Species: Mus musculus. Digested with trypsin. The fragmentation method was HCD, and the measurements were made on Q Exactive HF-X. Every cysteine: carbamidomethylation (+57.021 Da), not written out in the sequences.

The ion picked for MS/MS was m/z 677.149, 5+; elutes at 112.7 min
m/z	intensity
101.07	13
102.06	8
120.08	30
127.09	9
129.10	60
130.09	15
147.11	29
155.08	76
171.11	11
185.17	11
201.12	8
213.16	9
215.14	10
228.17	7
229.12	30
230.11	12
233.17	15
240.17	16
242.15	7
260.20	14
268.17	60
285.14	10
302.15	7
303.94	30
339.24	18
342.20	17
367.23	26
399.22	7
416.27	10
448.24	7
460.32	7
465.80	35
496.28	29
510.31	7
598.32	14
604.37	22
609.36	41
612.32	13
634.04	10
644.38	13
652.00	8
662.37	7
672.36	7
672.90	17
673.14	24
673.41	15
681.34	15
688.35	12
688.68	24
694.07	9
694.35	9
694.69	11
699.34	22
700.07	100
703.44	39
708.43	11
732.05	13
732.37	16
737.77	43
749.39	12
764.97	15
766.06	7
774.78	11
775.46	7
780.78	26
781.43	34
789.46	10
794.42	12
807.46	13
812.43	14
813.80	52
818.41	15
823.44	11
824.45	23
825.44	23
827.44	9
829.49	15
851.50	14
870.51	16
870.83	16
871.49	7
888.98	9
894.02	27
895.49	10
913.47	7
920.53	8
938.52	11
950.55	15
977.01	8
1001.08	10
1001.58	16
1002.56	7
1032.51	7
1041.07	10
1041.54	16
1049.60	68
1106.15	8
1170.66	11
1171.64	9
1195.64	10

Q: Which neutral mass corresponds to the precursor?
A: The neutral mass is 3380.709 Da, from (m/z − 1.00728) × 5.

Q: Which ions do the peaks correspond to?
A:
m/z 129.10: y1-H2O
m/z 120.08: imm F
m/z 147.11: y1
m/z 699.34: b6
m/z 1041.54: b9
m/z 130.09: y1-NH3
m/z 681.34: b6-H2O
m/z 812.43: b7
m/z 598.32: y11++
m/z 260.20: y2
m/z 101.07: imm Q
m/z 732.05: y19+++
m/z 612.32: b5
m/z 794.42: b7-H2O
m/z 1195.64: y11
m/z 285.14: b2
m/z 789.46: y7
m/z 694.35: y18+++
m/z 977.01: y17++
m/z 102.06: imm E
m/z 913.47: b8
m/z 448.24: b8-H2O++
m/z 460.32: y4
m/z 1032.51: y18-NH3++

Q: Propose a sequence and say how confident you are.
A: FHVDISLTQFIQEYSHLQPGDHLTDVTLK
Match confidence: 0.99
Apparently also in the isolation window: PGIVELPTLEELKVEEVKVSSAVLK, 4+, precursor 677.39. Ions: b2 155.08, b3 268.17, b4 367.23, b5 496.28, y6 604.37, b6 609.36, y7 703.44, b8 807.46